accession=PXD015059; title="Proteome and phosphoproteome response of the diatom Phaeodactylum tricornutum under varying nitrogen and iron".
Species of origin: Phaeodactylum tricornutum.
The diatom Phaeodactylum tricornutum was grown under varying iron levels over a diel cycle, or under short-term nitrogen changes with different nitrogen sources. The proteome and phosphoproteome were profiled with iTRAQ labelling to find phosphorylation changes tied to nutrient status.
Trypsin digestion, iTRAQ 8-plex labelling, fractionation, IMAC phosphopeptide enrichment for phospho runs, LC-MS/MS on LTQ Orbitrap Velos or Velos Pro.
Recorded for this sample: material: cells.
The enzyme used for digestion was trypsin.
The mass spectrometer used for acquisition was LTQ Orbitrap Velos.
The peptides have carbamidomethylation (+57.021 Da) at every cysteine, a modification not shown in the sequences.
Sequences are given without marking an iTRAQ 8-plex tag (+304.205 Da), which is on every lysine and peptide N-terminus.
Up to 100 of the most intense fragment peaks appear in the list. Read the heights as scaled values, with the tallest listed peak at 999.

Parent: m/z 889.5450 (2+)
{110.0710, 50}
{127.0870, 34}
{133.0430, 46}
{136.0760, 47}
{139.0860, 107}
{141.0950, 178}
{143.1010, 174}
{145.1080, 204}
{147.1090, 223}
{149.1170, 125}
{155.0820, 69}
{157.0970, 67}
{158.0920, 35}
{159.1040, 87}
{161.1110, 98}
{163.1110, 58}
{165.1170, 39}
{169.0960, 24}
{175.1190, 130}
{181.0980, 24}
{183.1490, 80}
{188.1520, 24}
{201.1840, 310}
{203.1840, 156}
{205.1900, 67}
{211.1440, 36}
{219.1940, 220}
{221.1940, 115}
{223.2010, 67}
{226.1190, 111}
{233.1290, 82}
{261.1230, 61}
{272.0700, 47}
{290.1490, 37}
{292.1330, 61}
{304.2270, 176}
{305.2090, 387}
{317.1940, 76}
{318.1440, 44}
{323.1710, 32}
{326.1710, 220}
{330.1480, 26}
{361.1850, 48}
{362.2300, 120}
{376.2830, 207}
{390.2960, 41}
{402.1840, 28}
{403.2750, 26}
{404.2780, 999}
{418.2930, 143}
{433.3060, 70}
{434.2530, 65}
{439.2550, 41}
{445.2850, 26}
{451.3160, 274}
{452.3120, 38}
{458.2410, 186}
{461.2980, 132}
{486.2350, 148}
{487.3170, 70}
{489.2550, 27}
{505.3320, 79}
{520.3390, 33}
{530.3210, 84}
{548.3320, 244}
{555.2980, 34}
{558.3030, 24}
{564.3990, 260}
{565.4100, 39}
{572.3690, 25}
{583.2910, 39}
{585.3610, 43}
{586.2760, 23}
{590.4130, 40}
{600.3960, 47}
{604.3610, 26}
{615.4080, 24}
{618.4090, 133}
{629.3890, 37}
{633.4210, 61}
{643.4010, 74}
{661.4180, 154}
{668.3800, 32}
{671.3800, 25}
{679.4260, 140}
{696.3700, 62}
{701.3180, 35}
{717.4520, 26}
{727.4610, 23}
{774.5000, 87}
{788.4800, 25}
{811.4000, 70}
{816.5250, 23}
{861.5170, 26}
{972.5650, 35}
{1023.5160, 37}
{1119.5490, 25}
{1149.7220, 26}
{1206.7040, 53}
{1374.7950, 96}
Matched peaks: 451.3160: y1 +K | 564.3990: y2 +L | 679.4260: y3 +D | 445.2850: y5^2+ +PI | 1206.7040: y8 +GPY | 1374.7950: y10 +PA | 404.2780: b1 +V | 572.3690: b3 +PA | 629.3890: b4 +G | 433.3060: y1-H2O | 661.4180: y3-H2O | 774.5000: y4-H2O | 376.2830: a1 | 226.1190: int PAG | 318.1440: int GPY | 323.1710: int PAGP | 326.1710: int PID | 439.2550: int PIDL | 486.2350: int PAGPY | 136.0760: imm Y | 305.2090: tag ion
Top hit: VPAGPYPIDLK
Confidence: fairly high
PTMs: only the fixed ones | Elemental formula: C70[13C]14H136N18[15N]2O21 | Mass error: +8.7 ppm | Cleavages seen: 7 of 10 | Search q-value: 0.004 | Observed mass: 1777.075 Da | Stretches of unproven order: P2-A3, P5-Y6, P7-I8